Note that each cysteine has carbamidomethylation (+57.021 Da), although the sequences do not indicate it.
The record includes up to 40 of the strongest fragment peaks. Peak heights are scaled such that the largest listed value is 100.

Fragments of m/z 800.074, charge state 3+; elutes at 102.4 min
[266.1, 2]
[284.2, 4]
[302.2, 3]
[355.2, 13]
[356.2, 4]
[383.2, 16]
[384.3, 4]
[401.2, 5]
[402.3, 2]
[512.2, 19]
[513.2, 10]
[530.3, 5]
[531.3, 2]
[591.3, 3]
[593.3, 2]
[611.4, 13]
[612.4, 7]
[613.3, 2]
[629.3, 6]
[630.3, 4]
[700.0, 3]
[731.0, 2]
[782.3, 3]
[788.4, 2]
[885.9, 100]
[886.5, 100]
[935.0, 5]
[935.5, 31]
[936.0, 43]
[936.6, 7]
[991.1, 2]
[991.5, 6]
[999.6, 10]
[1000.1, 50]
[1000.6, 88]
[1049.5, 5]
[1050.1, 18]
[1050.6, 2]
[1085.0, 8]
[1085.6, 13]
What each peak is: 885.9 y16++; 935.0 y17++; 999.6 y18++; 302.2 b3; 401.2 b4; 530.3 b5; 629.3 b6; 284.2 b3-H2O; 383.2 b4-H2O; 512.2 b5-H2O; 611.4 b6-H2O; 531.3 b5 iso1; 612.4 b6-H2O iso1
Assignment: ETAVEVPNVTWEDIGGLEGVKR
Est. probability: 90%
PTMs: none; Elemental formula: C105H168N28O36; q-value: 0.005; Protein match: Cell division cycle protein 48 (AB1Y20_016926, A0AB34ICJ4); Species: Prymnesium parvum

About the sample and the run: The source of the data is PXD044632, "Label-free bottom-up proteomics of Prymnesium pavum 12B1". The sample was taken from Prymnesium parvum. The digest was prepared with trypsin. Fragmentation was carried out by CID, with Orbitrap Fusion as the instrument. MS2 resolution: low (0.5 m/z tolerance).